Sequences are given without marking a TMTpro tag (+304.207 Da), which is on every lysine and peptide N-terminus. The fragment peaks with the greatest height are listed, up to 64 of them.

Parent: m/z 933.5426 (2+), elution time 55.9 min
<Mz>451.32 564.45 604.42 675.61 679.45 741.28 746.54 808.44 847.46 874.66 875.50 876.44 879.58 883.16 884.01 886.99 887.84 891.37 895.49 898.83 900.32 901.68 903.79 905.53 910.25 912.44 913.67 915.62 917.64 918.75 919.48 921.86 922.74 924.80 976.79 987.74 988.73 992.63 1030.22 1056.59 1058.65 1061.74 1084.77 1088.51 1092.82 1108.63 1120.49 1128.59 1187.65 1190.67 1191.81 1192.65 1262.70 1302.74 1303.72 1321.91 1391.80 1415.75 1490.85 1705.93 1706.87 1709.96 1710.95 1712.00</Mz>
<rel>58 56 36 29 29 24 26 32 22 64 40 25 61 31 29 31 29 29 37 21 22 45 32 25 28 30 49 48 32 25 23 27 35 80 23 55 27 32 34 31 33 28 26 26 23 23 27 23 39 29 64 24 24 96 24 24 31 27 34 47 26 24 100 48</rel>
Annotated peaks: 451.32 y1 +K; 564.45 y2 +L; 679.45 y3 +D; 808.44 y4 +E; 879.58 y5 +A; 992.63 y6 +L; 1191.81 y8 +AQ; 1262.70 y9 +A; 1391.80 y10 +E; 1490.85 y11 +V; 604.42 b3 +AVE; 675.61 b4 +A; 746.54 b5 +A; 874.66 b6 +Q; 987.74 b7 +L; 1058.65 b8 +A; 1187.65 b9 +E; 1302.74 b10 +D; 1415.75 b11 +L; 924.80 precursor-H2O++; 875.50 b6 isotope; 988.73 b7 isotope; 1192.65 y8 isotope; 1303.72 b10 isotope
Proposed sequence: AVEAAQLAEDLK
Conf.: almost certain, 99%
Alternatives: none
Mods: only the fixed ones
Elemental formula: C70[13C]14H142N16[15N]4O26
Error: -2.6 ppm
Share of listed intensity explained: 45%
Protein match: E3 ubiquitin-protein ligase BRE1B (RNF40, O75150)
Protein positions: 863-874
Observed mass: 1865.071 Da

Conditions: The analysed material came from Homo sapiens. Recorded for this sample: strain: HEK293T; material: cultured cells; extract: AHA-labelled newly synthesized proteins, streptavidin enrichment. Enzymatic digestion was performed using trypsin. Instrument and fragmentation method: Orbitrap Fusion Lumos, CID. MS2 resolution: low (0.5 m/z tolerance).